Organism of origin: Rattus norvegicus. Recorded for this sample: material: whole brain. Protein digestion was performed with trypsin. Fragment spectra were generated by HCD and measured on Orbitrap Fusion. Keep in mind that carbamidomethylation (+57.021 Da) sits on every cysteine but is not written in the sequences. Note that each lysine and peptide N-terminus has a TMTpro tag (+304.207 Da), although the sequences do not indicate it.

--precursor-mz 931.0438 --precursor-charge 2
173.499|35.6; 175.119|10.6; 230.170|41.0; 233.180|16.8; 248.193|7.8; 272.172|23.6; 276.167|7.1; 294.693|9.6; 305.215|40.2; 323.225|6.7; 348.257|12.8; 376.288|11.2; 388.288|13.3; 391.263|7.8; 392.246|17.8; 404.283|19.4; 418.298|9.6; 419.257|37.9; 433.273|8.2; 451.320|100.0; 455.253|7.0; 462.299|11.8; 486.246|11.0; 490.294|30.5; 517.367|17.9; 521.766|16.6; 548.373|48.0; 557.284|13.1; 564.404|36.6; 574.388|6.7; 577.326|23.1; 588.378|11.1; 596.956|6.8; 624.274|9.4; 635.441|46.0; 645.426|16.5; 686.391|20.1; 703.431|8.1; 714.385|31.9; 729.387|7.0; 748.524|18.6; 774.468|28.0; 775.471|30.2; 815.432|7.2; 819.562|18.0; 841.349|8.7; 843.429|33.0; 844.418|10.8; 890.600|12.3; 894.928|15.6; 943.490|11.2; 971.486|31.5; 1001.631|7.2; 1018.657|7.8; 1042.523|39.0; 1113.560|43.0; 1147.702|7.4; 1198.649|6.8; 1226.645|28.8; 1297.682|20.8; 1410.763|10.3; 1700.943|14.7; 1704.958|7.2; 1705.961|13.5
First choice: NASHEQAAIALK 99%
Modified residues: only the fixed ones | Theoretical neutral mass: 1860.0714 Da | Precursor error: +0.9 ppm | Share of listed intensity explained: 58% | Organism: Rattus norvegicus | Observed mass: 1860.073 Da | Residues whose order the peaks leave open: none
Ions assigned: 305.215 = whole tag, 391.263 = a1, 419.257 = b1, 451.320 = y1, 462.299 = a2, 486.246 = b6++, 490.294 = b2, 521.766 = b7++, 557.284 = b8++, 564.404 = y2, 577.326 = b3, 635.441 = y3, 686.391 = a4, 714.385 = b4, 748.524 = y4, 815.432 = a5, 819.562 = y5, 843.429 = b5, 890.600 = y6, 943.490 = a6, 971.486 = b6, 1001.631 = y7-NH3, 1018.657 = y7, 1042.523 = b7, 1113.560 = b8, 1147.702 = y8, 1198.649 = a9, 1226.645 = b9, 1297.682 = b10, 1410.763 = b11